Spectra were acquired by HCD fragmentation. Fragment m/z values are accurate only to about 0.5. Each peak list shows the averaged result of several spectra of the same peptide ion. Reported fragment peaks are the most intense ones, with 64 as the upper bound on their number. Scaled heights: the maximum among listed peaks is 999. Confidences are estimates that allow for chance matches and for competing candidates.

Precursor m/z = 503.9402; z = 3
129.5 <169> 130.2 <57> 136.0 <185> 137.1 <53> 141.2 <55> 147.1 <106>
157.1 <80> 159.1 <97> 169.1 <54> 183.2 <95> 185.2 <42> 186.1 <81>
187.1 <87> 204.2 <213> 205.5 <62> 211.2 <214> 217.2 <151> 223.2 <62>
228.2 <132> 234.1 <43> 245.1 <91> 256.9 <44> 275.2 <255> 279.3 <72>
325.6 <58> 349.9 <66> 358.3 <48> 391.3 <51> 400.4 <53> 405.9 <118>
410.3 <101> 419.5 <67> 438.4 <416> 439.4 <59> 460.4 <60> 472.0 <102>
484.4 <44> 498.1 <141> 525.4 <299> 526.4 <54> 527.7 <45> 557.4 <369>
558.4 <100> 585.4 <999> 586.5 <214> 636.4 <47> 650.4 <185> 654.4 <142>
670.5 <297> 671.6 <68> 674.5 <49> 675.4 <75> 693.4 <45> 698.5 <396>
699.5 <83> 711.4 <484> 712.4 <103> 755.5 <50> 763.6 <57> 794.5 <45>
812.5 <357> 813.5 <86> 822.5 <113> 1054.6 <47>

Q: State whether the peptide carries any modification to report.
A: No modifications to list.

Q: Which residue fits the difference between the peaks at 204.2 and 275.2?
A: The match is alanine (A): gap 71.0, residue mass 71.0.

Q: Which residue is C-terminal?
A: Lysine, K.

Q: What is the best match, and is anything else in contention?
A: ARPLFLTGESYAGK
Confidence: secure
Close rivals: -

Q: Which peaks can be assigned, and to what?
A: 130.2 -> y1-NH3, 136.0 -> Y immonium, 147.1 -> y1, 186.1 -> y2-H2O, 187.1 -> y2-NH3, 204.2 -> y2, 211.2 -> b2-NH3, 228.2 -> b2, 275.2 -> y3, 349.9 -> b6++, 391.3 -> b7-H2O++, 400.4 -> b7++, 410.3 -> a4, 438.4 -> y4 or b4, 484.4 -> b9-H2O++, 498.1 -> prec-H2O+++, 525.4 -> y5, 526.4 -> y5 M+1, 557.4 -> a5, 585.4 -> b5, 586.5 -> b5 M+1, 636.4 -> y6-H2O, 654.4 -> y6, 670.5 -> a6, 698.5 -> b6, 699.5 -> b6 M+1, 711.4 -> y7, 712.4 -> y7 M+1, 794.5 -> y8-H2O, 812.5 -> y8, 813.5 -> y8 M+1

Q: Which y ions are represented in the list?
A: y1, y2, y3, y5, y6, y7 and y8.

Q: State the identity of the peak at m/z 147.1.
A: m/z 147.1 = y1; the last residue (K), charge 1+.